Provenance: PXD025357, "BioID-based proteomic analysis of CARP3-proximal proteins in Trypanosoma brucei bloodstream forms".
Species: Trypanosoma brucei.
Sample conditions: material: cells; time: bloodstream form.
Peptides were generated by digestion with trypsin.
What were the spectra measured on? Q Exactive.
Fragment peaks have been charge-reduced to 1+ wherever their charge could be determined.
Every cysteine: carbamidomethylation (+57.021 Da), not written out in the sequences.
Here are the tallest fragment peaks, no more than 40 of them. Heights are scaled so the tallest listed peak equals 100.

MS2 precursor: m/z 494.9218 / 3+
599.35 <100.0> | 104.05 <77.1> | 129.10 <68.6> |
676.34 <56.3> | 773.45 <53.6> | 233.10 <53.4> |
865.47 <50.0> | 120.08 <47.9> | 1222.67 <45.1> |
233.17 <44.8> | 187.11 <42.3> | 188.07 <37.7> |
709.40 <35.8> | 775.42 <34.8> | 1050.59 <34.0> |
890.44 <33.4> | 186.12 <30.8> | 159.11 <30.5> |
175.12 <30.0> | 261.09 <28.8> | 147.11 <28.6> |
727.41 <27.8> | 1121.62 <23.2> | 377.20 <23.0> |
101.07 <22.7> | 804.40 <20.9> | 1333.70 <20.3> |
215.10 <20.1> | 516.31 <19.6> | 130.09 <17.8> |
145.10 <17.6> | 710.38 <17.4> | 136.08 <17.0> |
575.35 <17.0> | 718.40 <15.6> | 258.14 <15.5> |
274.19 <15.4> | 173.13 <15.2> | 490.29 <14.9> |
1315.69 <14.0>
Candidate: METAGKFEVLTQ(+0.98)K 98%
Precursor error: -0.0 ppm
Matched intensity: 43%
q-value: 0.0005
From protein: Variant surface glycoprotein MITAT 1.2 (P26332)
Protein positions: 378-390
Organism: Trypanosoma brucei
Order taken from the database: M1-E2, G5-K6, E8-V9, T11-Q12
Peak annotations:
- y1 +K, 147.11
- y3 +TQ(+0.98), 377.20
- y4 +L, 490.29
- y6 +EV, 718.40
- y7 +F, 865.47
- y9 +GK, 1050.59
- y10 +A, 1121.62
- y11 +T, 1222.67
- b2 +ME, 261.09
- y1-H2O, 129.10
- y1-NH3, 130.09
- y2-H2O, 258.14
- y12-H2O, 1333.70
- a2, 233.10
- imm. M, 104.05
- imm. F, 120.08